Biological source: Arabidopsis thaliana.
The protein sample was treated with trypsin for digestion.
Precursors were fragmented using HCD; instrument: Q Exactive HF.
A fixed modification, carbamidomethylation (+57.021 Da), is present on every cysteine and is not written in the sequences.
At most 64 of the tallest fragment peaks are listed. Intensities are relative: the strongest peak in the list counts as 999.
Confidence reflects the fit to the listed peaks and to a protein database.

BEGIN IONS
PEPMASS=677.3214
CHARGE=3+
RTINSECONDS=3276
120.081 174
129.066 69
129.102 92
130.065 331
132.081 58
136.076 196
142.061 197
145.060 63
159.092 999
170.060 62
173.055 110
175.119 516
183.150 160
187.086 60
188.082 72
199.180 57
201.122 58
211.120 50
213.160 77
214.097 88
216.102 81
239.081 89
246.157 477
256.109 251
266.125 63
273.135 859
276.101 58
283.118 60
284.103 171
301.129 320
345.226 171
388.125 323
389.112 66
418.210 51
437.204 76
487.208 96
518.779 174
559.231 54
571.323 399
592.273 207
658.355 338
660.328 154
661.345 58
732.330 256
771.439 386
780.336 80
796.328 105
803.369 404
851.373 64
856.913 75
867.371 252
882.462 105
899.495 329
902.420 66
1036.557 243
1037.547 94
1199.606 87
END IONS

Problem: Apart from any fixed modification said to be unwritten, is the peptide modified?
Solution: No reportable modification.

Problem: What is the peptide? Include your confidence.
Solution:
  NWWEGSAYHQLSPVEAR (very high, 98%)

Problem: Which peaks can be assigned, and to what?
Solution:
175.12	y1+
246.16	y2+
571.32	y5+
658.36	y6+
771.44	y7+
899.50	y8+
1036.56	y9+
518.78	y9++
1199.61	y10+
301.13	b2+
487.21	b3+
882.46	y8-NH3+
856.91	y15-NH3++
283.12	b2-H2O+
284.10	b2-NH3+
273.14	a2+
145.06	int. GS
201.12	int. LS
266.13	int. HQ
559.23	int. WWEG
136.08	immonium Y
159.09	immonium W